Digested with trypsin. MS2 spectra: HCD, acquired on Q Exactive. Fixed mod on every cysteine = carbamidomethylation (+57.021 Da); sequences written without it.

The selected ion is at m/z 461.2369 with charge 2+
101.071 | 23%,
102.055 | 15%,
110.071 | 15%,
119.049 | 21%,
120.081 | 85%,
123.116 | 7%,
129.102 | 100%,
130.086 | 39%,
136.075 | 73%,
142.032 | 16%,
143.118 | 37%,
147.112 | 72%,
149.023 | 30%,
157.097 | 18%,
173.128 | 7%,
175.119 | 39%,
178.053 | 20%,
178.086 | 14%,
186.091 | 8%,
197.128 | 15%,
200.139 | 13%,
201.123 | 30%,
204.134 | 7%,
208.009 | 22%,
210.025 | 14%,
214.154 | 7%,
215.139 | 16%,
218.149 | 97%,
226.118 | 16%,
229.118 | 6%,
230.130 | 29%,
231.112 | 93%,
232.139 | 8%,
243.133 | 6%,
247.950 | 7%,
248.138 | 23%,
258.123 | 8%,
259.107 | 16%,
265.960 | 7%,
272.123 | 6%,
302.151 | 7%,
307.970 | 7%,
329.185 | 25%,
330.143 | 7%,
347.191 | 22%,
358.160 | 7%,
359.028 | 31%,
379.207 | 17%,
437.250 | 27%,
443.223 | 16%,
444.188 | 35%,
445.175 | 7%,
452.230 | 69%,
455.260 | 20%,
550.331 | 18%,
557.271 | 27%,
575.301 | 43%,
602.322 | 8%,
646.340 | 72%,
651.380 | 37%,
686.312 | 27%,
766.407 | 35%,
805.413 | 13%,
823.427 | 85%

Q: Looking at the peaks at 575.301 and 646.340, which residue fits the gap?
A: The gap amounts to 71.039; the matching residue is alanine (A) at residue mass 71.037.

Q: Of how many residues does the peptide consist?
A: Number of residues: 8.

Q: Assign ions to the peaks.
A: 101.07 [a1]; 102.06 [imm(E)]; 120.08 [imm(F)]; 129.10 [y1-H2O]; 130.09 [y1-NH3]; 147.11 [y1]; 200.14 [y2-H2O]; 201.12 [y2-NH3]; 215.14 [int(LE-CO)]; 218.15 [y2]; 229.12 [int(DL)]; 243.13 [int(LE)]; 248.14 [a2]; 258.12 [b2-H2O]; 259.11 [b2-NH3]; 329.19 [y3-H2O]; 330.14 [b3-NH3]; 347.19 [y3]; 358.16 [int(DLE)]; 444.19 [b4-H2O]; 445.18 [b4-NH3]; 452.23 [p-H2O(2+)]; 557.27 [b5-H2O]; 575.30 [y5]; 646.34 [y6]; 686.31 [b6-H2O]

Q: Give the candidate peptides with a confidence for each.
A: QFADLEAK (prob. 0.99)
Another precursor seems to contribute: VGDTLYVR [z=2] - 157.10 [b2]; 175.12 [y1]; 272.12 [b3]; 437.25 [y3]; 550.33 [y4]; 651.38 [y5]; 766.41 [y6]; 823.43 [y7]